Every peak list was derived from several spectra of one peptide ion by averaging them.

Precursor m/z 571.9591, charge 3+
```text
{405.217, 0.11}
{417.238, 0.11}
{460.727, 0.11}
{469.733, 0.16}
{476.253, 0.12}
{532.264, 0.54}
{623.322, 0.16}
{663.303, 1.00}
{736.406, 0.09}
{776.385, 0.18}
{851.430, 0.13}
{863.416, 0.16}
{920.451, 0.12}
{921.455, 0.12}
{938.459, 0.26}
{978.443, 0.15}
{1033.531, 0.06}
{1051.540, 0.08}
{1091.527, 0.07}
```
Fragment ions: y(3) 417.238 | y(4) 532.264 | y(5) 663.303 | y(6) 776.385 | y(7) 863.416 | y(8) 978.443 | y(9) 1091.527 | b(4) 405.217 | b(5) 476.253 | b(6) 623.322 | b(7) 736.406 | b(8) 851.430 | b(9) 938.459 | b(9) 2+ 469.733 | b(10) 1051.540 | b(9)-H2O 920.451 | b(9)-H2O 2+ 460.727 | b(10)-H2O 1033.531 | b(9)-H2O iso1 921.455
Ranking: {"PAVHAFLDSLMDLER": 0.99}
Modifications: none | Elemental formula: C76H120N20O23S | Intensity explained: 100% | Backbone bonds with an ion: 9 of 14 | Order taken from the database: P1-H4, L13-R15

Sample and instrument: In terms of species, the sample is from Zea mays. Peptide fragmentation: CID.